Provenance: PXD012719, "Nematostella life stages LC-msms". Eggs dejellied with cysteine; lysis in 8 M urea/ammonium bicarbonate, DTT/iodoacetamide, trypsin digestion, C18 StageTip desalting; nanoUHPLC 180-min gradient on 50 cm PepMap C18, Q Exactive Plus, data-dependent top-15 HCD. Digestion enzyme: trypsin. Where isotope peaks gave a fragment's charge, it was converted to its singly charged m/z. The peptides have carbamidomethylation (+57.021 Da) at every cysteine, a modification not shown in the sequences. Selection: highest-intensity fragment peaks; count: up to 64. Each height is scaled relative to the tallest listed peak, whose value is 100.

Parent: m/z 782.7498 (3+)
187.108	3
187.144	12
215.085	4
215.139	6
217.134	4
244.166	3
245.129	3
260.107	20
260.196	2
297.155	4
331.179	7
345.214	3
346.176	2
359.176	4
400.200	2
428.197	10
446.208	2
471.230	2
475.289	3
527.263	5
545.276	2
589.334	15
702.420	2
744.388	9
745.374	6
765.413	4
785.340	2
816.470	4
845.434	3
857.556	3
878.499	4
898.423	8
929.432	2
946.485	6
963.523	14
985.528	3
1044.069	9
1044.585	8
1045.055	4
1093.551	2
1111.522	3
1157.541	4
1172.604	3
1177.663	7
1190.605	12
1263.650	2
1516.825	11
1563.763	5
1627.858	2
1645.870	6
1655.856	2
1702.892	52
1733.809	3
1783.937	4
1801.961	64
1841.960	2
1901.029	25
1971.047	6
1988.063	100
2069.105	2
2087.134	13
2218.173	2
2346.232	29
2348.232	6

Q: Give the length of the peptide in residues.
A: It has 22 residues.

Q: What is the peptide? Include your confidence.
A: AGMVSVVGESKEEADRILSQIK (0.99)

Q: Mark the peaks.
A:
ion	m/z
internal VS	187.108
b3	260.107
y2	260.196
a4	331.179
b4	359.176
b5-H2O	428.197
b5	446.208
y4	475.289
b6-H2O	527.263
b6	545.276
y7	857.556
y18-H2O^2+	985.528
y19^2+	1044.069
b12-NH3	1157.541
y13	1516.825
y14-H2O	1627.858
y14	1645.870
y15	1702.892
y16-H2O	1783.937
y16	1801.961
y17	1901.029
y18-NH3	1971.047
y18	1988.063
y19-H2O	2069.105
y19	2087.134
y20	2218.173
precursor	2346.232